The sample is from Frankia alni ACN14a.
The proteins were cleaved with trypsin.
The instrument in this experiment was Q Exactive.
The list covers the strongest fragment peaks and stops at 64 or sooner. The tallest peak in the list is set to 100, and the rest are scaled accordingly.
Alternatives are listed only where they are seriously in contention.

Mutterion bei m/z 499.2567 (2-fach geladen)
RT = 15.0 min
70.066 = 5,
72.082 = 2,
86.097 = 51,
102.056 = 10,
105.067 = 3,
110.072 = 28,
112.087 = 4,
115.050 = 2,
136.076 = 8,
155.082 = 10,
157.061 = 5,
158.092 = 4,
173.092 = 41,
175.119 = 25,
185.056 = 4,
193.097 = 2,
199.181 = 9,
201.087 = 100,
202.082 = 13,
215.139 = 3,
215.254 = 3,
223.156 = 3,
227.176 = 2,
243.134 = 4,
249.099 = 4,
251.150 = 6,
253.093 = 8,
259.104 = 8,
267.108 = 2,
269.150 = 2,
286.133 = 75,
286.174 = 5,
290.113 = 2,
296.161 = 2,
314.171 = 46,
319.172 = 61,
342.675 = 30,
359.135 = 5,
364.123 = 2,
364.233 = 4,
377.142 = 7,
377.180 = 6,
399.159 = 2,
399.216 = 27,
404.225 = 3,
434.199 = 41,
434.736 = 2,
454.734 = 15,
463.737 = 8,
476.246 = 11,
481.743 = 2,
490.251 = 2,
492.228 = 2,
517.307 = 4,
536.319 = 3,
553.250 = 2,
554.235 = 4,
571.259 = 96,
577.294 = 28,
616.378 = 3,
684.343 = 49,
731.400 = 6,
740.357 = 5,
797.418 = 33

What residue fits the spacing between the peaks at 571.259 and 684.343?
Delta = 113.084; match: leucine or isoleucine (L/I) (residue mass 113.084).

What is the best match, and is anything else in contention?
AELLHDGSR
Est. probability: 99%

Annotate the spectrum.
86.097 → immonium L/I
102.056 → immonium E
110.072 → immonium H
112.087 → immonium R-NH3
158.092 → y1-NH3
173.092 → a2
175.119 → y1
199.181 → LL-CO internal
201.087 → b2
215.139 → EL-CO internal
223.156 → LH-CO internal
227.176 → LL internal
243.134 → EL internal
251.150 → LH internal
253.093 → HD internal
286.133 → y5²⁺
286.174 → a3
296.161 → b3-H2O
314.171 → b3
319.172 → y3
342.675 → y6²⁺
364.233 → LLH internal
399.216 → y7²⁺
434.199 → y4
454.734 → y8-H2O²⁺
463.737 → y8²⁺
490.251 → p-H2O²⁺
553.250 → y5-H2O
554.235 → y5-NH3
571.259 → y5
684.343 → y6
Probable co-eluting peptide: SNGYTVSDR, 2+, precursor 499.73. Ions: b2 202.082, b3 259.104, y3 377.180, y4 476.246, y5 577.294, y6 740.357